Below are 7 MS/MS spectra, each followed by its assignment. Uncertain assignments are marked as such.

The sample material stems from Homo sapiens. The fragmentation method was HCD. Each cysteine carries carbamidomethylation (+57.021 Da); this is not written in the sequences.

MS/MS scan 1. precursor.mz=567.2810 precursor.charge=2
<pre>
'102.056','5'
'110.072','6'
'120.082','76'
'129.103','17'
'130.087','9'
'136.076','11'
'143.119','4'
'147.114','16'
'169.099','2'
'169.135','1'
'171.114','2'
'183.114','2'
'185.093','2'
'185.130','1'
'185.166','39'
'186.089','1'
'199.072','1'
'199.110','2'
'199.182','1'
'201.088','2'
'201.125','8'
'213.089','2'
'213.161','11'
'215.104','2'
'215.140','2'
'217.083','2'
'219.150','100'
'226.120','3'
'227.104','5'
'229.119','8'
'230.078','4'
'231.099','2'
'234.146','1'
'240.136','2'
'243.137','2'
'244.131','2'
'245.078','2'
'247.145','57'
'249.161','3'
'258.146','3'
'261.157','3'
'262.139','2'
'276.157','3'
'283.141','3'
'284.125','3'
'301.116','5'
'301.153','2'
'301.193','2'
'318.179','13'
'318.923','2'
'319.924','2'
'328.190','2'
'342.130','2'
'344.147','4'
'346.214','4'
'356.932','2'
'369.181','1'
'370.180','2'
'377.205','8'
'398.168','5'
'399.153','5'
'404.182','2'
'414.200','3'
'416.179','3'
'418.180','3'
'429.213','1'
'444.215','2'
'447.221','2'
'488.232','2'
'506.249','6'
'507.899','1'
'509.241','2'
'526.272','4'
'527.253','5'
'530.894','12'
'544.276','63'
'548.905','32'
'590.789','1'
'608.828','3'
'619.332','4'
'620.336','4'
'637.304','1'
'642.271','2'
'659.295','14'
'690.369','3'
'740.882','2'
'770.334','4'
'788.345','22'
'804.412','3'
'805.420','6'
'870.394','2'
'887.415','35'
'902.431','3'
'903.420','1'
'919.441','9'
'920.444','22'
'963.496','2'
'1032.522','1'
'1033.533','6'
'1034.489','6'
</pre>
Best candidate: VFVEDPEGNK
P(correct): 0.99
Precursor mass error: +6.5 ppm
Backbone bonds with an ion: 8 of 9
Protein: Filamin-B (FLNB, O75369)
Position in protein: 291-300
Peak labels: 102.06 (immonium E) | 120.08 (immonium F) | 129.10 (y1-H2O) | 130.09 (y1-NH3) | 147.11 (y1) | 185.09 (int(DP-CO)) | 199.11 (int(PE-CO)) | 201.13 (int(VE-CO)) | 213.09 (int(DP)) | 217.08 (int(ED-CO)) | 219.15 (a2) | 227.10 (int(PE)) | 229.12 (int(VE)) | 244.13 (y2-NH3) | 245.08 (int(ED)) | 247.15 (b2) | 261.16 (y2) | 284.13 (int(PEG)) | 301.12 (int(EGN)) | 301.15 (y3-NH3) | 318.18 (y3) | 342.13 (int(EDP)) | 344.15 (int(VED)) | 346.21 (b3) | 398.17 (int(PEGN)) | 399.15 (int(DPEG)) | 429.21 (y4-H2O) | 444.22 (y8^2+) | 447.22 (y4) | 527.25 (y5-NH3) | 544.28 (y5) | 642.27 (y6-NH3) | 770.33 (y7-H2O) | 788.35 (y7) | 870.39 (y8-NH3) | 887.42 (y8) | 1034.49 (y9)

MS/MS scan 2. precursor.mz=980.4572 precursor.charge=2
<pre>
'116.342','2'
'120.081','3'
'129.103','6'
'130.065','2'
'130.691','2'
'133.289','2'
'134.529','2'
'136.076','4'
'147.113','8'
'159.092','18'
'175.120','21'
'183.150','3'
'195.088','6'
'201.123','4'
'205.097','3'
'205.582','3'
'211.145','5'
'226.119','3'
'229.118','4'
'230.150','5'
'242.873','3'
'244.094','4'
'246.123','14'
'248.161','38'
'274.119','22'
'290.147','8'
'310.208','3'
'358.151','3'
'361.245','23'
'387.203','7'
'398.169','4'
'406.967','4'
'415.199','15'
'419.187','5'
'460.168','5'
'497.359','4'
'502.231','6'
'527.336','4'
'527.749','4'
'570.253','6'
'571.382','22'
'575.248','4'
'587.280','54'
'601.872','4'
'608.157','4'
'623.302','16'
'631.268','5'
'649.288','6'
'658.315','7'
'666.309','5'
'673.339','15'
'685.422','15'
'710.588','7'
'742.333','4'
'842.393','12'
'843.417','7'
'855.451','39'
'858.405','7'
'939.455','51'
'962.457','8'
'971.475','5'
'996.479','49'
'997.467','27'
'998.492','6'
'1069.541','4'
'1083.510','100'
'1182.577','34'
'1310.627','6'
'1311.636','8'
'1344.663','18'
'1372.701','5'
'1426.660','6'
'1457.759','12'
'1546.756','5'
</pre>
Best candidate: FGLTDDQVSGPPSAPAEDR as its M+1 isotope
P(correct): 0.55
Not ruled out: FGLTDDQ(deam)VSGPPSAPAEDR (0.35)
Protein: Protein TFG (TFG, Q92734)
Position in protein: 185-203
Peak labels, taking the likeliest candidate: 120.08 (immonium F) | 175.12 (y1) | 205.10 (b2) | 244.09 (int(DQ)) | 290.15 (y2) | 419.19 (y3) | 460.17 (int(TDDQ)) | 570.25 (y5-NH3) | 587.28 (y5) | 631.27 (b6-H2O) | 649.29 (b6) | 658.32 (y6) | 842.39 (y8) | 858.41 (b8-H2O) | 939.46 (y9) | 996.48 (y10) | 1083.51 (y11) | 1182.58 (y12) | 1310.63 (y13) | 1311.64 (y13 iso1)

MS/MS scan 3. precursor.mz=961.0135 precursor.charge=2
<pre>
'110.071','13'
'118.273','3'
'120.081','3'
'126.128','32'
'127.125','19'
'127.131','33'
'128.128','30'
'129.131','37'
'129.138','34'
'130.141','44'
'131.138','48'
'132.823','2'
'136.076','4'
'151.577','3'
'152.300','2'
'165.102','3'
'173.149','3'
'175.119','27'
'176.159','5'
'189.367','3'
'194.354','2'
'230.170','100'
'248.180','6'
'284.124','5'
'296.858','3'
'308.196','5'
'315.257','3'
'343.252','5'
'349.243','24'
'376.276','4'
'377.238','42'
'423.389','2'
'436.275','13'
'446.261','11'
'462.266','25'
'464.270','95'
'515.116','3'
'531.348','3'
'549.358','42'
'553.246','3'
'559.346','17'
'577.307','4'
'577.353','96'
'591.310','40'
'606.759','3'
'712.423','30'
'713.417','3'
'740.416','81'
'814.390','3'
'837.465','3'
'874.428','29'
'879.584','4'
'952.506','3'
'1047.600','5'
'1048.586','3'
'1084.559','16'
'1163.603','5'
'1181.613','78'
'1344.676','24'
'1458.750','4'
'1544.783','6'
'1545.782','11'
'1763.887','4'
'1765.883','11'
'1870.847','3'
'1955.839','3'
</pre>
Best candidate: TKFSIYPPIPGEESSLR
P(correct): 0.90
Precursor mass error: +6.9 ppm
Backbone bonds with an ion: 8 of 16
Protein: Small ribosomal subunit protein uS11m (MRPS11, P82912)
Position in protein: 58-74
Peak labels: 120.08 (immonium F) | 136.08 (immonium Y) | 175.12 (y1) | 284.12 (int(PGE)) | 308.20 (int(PPI)) | 462.27 (y4) | 591.31 (y5) | 874.43 (y8) | 1084.56 (y10) | 1163.60 (y11-H2O) | 1181.61 (y11) | 1344.68 (y12) | 1544.78 (y14)

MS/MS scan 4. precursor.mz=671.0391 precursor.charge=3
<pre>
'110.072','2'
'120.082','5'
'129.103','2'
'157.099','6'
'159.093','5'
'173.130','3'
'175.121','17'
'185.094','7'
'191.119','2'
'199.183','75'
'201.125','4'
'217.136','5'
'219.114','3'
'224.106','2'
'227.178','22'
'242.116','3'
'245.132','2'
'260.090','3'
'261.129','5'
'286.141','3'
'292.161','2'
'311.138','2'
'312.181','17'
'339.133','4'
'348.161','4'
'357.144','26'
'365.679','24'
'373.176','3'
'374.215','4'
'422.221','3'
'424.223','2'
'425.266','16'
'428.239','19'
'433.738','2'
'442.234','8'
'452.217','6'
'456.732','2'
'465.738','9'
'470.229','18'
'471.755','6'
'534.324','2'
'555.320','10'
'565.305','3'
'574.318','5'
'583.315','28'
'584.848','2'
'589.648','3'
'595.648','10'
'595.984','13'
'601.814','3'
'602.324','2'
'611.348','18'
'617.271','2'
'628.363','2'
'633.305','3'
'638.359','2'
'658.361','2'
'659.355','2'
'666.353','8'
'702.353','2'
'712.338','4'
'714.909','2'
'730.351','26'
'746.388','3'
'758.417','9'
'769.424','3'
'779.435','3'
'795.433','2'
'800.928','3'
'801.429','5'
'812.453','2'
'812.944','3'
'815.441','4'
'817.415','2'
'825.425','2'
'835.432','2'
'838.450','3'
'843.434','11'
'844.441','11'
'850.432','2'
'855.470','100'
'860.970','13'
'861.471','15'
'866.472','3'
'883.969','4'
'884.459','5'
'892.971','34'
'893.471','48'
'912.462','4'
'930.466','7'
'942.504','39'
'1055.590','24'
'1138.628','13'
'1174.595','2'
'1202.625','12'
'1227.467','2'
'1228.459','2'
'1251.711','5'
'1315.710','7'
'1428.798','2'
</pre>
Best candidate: IIPSGDLLM(ox)LSPFWLHR
P(correct): 0.99
Precursor mass error: +9.6 ppm
Backbone bonds with an ion: 14 of 16
Protein: 24-hydroxycholesterol 7-alpha-hydroxylase (CYP39A1, Q9NYL5)
Position in protein: 358-374
Peak labels: 110.07 (immonium H) | 120.08 (immonium F) | 157.10 (int(PS-CO)) | 159.09 (immonium W) | 173.13 (int(LS-CO)) | 175.12 (y1) | 185.09 (int(PS)) | 199.18 (a2) | 201.13 (int(LS)) | 217.14 (int(PF-CO)) | 224.11 (int(PSG-H2O)) | 227.18 (b2) | 242.12 (int(PSG)) | 245.13 (int(PF)) | 260.09 (int(SGD)) | 261.13 (int(LM(ox))) | 286.14 (int(GDL)) | 312.18 (y2) | 348.16 (int(M(ox)LS)) | 357.14 (int(PSGD)) | 373.18 (int(SGDL)) | 374.22 (int(LLM(ox))) | 425.27 (y3) | 428.24 (y6^2+) | 470.23 (int(PSGDL)) | 471.76 (y7^2+) | 555.32 (a6) | 565.31 (b6-H2O) | 583.32 (b6) | 595.65 (y15^3+) | 595.98 (y15^3+ iso1) | 601.81 (y9^2+) | 611.35 (y4) | 658.36 (y10^2+) | 758.42 (y5) | 800.93 (y13^2+) | 835.43 (y14-H2O^2+) | 838.45 (y6-NH3) | 844.44 (y14^2+) | 855.47 (y6) | 860.97 (y15-CH4SO^2+) | 861.47 (y15-CH4SO^2+ iso1) | 883.97 (y15-H2O^2+) | 884.46 (y15-NH3^2+) | 892.97 (y15^2+) | 893.47 (y15^2+ iso1) | 942.50 (y7) | 1055.59 (y8) | 1138.63 (b11-H2O) | 1202.63 (y9) | 1251.71 (y10-CH4SO) | 1315.71 (y10) | 1428.80 (y11)

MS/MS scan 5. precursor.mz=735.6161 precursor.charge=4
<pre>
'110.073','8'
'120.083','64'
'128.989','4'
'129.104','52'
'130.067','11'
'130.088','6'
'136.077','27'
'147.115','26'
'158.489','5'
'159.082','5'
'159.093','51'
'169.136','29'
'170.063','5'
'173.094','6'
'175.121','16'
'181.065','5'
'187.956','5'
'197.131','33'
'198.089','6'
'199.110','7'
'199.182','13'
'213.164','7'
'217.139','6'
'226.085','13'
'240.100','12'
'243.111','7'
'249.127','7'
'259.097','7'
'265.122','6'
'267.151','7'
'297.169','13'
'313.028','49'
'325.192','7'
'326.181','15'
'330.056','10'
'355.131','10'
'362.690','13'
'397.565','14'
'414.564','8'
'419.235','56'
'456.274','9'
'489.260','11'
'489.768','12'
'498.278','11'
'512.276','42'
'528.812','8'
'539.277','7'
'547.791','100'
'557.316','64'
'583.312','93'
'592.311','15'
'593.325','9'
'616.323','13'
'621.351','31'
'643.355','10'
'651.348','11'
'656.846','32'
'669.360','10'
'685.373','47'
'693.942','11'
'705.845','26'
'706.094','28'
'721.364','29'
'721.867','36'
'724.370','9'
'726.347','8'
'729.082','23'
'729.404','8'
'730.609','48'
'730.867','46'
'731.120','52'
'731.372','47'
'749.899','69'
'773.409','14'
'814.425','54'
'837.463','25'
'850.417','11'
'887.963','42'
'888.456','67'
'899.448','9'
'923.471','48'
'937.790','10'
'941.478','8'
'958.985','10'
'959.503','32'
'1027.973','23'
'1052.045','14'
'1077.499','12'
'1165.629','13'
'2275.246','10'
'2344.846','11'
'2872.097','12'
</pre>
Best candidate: KPMVHMLWAAFEEQQGNINEARNIL
P(correct): 0.90
Precursor mass error: -7.8 ppm
Backbone bonds with an ion: 13 of 24
Protein: Pre-mRNA-processing factor 39 (PRPF39, Q86UA1)
Position in protein: 420-444
Peak labels: 110.07 (immonium H) | 120.08 (immonium F) | 159.09 (immonium W) | 297.17 (b5^2+) | 362.69 (b6^2+) | 419.24 (b7^2+) | 456.27 (b4) | 512.28 (b8^2+) | 539.28 (b9-NH3^2+) | 547.79 (b9^2+) | 557.32 (y10^2+) | 583.31 (b10^2+) | 593.33 (b5) | 621.35 (y11^2+) | 656.85 (b11^2+) | 685.37 (y12^2+) | 721.36 (b12^2+) | 721.87 (b12^2+ iso1) | 724.37 (b6) | 731.12 (prec-H2O^4+) | 731.37 (prec-NH3^4+) | 749.90 (y13^2+) | 814.43 (y14^2+) | 837.46 (b7) | 887.96 (y15^2+) | 923.47 (y16^2+) | 937.79 (y24^3+) | 958.99 (y17^2+) | 1052.05 (y18^2+) | 1165.63 (b10)

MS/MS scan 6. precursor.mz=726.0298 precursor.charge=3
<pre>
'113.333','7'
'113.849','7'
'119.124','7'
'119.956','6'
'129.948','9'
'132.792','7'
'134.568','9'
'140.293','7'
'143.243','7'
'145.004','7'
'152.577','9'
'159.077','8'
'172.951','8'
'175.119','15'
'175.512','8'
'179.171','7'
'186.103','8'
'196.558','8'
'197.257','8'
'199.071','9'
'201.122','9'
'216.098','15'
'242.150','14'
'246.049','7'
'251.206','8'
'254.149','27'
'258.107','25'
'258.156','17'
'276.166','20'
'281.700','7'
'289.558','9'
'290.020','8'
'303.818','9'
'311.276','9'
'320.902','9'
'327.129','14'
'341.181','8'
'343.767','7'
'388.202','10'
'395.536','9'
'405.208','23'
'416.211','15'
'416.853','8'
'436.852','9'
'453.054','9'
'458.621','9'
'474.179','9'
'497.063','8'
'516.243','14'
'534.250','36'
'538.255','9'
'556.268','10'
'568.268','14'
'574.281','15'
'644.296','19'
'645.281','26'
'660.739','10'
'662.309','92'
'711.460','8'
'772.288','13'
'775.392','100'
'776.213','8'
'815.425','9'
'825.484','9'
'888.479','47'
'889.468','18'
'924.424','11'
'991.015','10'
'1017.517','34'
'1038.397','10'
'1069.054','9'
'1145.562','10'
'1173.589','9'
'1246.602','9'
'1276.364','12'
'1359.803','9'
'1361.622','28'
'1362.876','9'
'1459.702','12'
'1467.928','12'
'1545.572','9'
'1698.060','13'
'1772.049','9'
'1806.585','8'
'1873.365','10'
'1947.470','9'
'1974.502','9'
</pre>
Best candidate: ASLSSQLQDTQELLQEETR
P(correct): 0.99
Precursor mass error: +0.9 ppm
Backbone bonds with an ion: 11 of 18
Protein: Myosin-11 (MYH11, P35749)
Position in protein: 1311-1329
Peak labels: 159.08 (b2) | 175.12 (y1) | 201.12 (int(SL)) | 216.10 (int(SQ)) | 242.15 (int(QL)) | 254.15 (b3-H2O) | 258.11 (int(QE)) | 258.16 (y2-H2O) | 276.17 (y2) | 341.18 (b4-H2O) | 388.20 (y6^2+) | 405.21 (y3) | 416.21 (int(LSSQ)) | 474.18 (int(DTQE)) | 516.24 (y4-H2O) | 534.25 (y4) | 556.27 (b6-H2O) | 574.28 (b6) | 644.30 (y5-H2O) | 645.28 (y5-NH3) | 662.31 (y5) | 775.39 (y6) | 815.43 (b8) | 888.48 (y7) | 1017.52 (y8)

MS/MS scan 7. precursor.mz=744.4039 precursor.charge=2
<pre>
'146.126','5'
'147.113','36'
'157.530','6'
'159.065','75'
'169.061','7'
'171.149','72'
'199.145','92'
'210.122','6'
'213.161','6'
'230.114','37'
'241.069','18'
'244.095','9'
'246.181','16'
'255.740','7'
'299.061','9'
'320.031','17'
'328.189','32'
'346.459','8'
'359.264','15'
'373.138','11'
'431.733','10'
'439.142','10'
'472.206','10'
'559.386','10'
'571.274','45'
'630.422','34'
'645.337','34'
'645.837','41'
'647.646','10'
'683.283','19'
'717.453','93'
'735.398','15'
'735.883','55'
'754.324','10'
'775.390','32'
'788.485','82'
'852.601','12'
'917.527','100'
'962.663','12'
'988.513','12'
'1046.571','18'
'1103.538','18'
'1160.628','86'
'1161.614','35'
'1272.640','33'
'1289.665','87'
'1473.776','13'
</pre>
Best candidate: VVENEEASASIIVK
P(correct): 0.99
Precursor mass error: +3.6 ppm
Backbone bonds with an ion: 11 of 13
Protein: Dihydropteridine reductase (QDPR, P09417)
Position in protein: 42-55
Peak labels: 147.11 (y1) | 171.15 (a2) | 199.15 (b2) | 213.16 (int(IV)) | 230.11 (int(ASA)) | 244.10 (int(EN)) | 246.18 (y2) | 328.19 (b3) | 359.26 (y3) | 373.14 (int(ENE)) | 472.21 (int(VENE)) | 559.39 (y5) | 571.27 (b5) | 630.42 (y6) | 645.34 (y12^2+) | 645.84 (y12^2+ iso1) | 683.28 (b6-NH3) | 717.45 (y7) | 735.40 (prec-H2O^2+) | 735.88 (prec-NH3^2+) | 754.32 (b7-NH3) | 788.49 (y8) | 917.53 (y9) | 1046.57 (y10) | 1160.63 (y11) | 1272.64 (y12-NH3) | 1289.67 (y12)